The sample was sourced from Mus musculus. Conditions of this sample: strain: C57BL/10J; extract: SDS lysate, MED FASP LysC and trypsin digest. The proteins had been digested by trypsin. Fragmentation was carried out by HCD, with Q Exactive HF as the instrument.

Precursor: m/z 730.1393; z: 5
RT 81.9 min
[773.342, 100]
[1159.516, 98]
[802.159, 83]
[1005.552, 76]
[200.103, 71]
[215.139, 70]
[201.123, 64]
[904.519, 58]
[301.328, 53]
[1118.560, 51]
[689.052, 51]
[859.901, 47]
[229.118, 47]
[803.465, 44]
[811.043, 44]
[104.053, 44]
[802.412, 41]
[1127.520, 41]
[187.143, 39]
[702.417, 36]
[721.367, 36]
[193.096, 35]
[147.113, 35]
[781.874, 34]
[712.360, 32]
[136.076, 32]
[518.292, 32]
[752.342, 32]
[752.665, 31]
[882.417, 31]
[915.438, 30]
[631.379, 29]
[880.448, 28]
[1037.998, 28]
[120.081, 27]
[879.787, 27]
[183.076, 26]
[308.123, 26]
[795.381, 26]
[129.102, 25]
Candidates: {"AQWGSNMQVTLIPTHDSEVM(ox)REWYQETHEK": 0.55}
Marked peaks: Imm-M at 104.053, y1-H2O+ at 129.102, Imm-Y at 136.076, y1+ at 147.113, b2-NH3+ at 183.076, b2+ at 200.103, y18+++ at 773.342, y19+++ at 811.043, y21+++ at 882.417, y22+++ at 915.438, y18++ at 1159.516